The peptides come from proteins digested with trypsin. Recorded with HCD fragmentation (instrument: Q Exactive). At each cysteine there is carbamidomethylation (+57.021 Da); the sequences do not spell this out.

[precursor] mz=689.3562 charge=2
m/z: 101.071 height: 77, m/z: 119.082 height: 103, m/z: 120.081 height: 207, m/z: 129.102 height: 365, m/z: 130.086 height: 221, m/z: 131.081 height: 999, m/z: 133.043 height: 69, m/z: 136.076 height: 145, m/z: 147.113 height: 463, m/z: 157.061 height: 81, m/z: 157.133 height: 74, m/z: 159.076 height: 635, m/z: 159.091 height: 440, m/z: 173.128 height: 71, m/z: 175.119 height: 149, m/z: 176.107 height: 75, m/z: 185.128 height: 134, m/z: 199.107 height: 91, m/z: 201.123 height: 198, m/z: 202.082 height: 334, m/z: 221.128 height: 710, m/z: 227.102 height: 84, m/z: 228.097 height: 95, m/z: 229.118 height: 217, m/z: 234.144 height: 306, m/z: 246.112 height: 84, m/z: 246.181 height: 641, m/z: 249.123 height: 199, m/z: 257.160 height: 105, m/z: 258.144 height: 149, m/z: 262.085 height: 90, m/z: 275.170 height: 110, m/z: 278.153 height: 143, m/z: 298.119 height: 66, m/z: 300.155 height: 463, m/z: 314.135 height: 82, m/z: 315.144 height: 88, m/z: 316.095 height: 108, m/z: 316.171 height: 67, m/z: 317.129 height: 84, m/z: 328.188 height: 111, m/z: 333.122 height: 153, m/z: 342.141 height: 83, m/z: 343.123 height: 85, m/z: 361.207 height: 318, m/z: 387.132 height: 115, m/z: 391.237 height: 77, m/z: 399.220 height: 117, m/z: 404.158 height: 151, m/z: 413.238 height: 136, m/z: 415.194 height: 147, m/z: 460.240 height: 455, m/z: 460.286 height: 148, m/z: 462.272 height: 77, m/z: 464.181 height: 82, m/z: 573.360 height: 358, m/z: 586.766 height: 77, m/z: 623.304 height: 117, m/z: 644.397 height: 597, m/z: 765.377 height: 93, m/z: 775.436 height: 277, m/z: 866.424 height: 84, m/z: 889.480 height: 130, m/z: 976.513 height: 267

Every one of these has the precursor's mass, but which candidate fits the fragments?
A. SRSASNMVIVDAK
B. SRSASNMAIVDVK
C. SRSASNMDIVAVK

Candidate B. Per candidate, the matched b and y ions number 5 for A, 8 for B and 6 for C.

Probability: 0.90
Assignments:
  147.113 y1
  246.181 y2
  361.207 y3
  573.360 y5
  644.397 y6
  775.436 y7
  889.480 y8
  976.513 y9
  129.102 y1-H2O
  130.086 y1-NH3
  316.171 int MAI
  317.129 int NMA
  328.188 int IVD
  333.122 int SNM
  404.158 int ASNM